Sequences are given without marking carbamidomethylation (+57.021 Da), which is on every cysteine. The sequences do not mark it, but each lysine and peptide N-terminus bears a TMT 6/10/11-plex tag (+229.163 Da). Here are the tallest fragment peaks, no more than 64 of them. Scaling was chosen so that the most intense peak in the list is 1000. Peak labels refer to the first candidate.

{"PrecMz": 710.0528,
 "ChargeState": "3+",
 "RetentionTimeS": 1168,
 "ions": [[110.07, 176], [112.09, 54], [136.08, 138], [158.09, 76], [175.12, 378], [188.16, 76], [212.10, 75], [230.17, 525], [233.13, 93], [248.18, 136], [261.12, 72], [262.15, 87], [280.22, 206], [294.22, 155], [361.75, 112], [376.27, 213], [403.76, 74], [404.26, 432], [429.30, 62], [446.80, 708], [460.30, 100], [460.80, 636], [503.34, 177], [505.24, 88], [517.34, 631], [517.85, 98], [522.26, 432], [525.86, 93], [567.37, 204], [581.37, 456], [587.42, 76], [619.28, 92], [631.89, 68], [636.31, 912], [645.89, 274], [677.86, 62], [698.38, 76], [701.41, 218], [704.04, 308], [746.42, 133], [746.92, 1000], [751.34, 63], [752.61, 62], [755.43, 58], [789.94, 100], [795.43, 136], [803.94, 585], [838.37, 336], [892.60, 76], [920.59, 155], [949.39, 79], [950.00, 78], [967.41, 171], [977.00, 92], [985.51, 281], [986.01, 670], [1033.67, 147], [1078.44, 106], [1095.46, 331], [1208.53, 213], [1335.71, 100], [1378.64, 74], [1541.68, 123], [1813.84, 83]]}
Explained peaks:
175.12	y1 +R
262.15	y2 +S
522.26	y4 +PY
636.31	y5 +N
751.34	y6 +D
838.37	y7 +S
967.41	y8 +E
1095.46	y9 +Q
1378.64	y12 +GLL
587.42	b1 +K
294.22	b1++
404.26	b3++ +YG
920.59	b4 +L
460.80	b4++
517.34	b5++ +L
581.37	b6++ +Q
645.89	b7++ +E
746.92	b9++ +SD
803.94	b10++ +N
158.09	y1-NH3
505.24	y4-NH3
619.28	y5-NH3
949.39	y8-H2O
1078.44	y9-NH3
795.43	b10-NH3++
892.60	a4
704.04	precursor-H2O+++
212.10	int NP
233.13	int PY-CO
261.12	int PY
112.09	immonium R-NH3
136.08	immonium Y
230.17	intact tag
Shortlist: {"KYGLLQESDNPYSR": 0.99}
Modified residues: only the fixed ones; Monoisotopic mass: 2127.1366 Da; Error: -0.0 ppm; Bond coverage: 12 of 13; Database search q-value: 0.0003; Protein match: PTTG1IP family member 2 (PTTG1IP2, A0A8V0XFW9); Protein positions: 165-178; Organism: Gallus gallus; Observed mass: 2127.137 Da

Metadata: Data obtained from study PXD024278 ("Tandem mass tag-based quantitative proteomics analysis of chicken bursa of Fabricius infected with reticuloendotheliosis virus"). Source species: Gallus gallus. Bursa ground in liquid nitrogen, TCA/acetone precipitation, SDS lysis, trypsin digestion, TMT labelling and pooling, high-pH reversed-phase fractionation into 6 fractions; nanoLC (EASY-nLC 1000) Q Exactive Plus DDA. Recorded for this sample: strain: specific-pathogen-free chicken; material: bursa of Fabricius; fraction: 5. The peptides result from digestion with trypsin. Setup: Q Exactive Plus, HCD.